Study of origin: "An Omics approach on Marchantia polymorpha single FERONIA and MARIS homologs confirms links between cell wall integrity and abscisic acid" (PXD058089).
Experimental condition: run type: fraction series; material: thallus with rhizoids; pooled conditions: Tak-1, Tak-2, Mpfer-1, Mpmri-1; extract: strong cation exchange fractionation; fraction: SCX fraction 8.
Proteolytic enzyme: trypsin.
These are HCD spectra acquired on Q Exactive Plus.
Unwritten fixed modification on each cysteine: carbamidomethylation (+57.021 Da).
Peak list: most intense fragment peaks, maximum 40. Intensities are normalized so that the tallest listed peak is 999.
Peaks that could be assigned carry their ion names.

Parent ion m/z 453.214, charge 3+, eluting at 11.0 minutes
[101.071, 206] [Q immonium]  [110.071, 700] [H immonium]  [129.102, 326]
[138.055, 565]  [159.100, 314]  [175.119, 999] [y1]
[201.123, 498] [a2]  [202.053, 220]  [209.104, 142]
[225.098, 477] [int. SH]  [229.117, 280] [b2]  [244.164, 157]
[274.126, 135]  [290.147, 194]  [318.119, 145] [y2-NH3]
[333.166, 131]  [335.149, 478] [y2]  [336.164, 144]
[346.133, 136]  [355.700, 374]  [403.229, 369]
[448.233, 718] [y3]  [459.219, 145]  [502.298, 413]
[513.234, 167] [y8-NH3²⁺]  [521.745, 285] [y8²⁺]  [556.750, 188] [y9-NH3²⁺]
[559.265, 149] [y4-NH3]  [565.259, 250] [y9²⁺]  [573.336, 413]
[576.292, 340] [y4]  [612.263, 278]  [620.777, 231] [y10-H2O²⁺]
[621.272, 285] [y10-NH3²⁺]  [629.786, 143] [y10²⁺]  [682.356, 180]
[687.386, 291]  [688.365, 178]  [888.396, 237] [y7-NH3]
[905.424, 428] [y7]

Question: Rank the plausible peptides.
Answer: VESHSNQQLCR
Conf.: 0.99
Also possible: none close